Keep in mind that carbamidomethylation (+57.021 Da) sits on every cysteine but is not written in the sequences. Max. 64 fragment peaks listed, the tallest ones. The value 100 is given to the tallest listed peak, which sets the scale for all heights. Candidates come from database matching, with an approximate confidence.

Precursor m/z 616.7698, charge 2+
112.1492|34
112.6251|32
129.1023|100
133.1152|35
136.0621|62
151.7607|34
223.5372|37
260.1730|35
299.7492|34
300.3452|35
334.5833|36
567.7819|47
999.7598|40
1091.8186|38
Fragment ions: none made
Peptide: unknown
Precursor neutral mass: 1231.525 Da

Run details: Derived from Homo sapiens. The sample: material: cultured cells (cell line). The mass spectrometer used for acquisition was Q Exactive HF.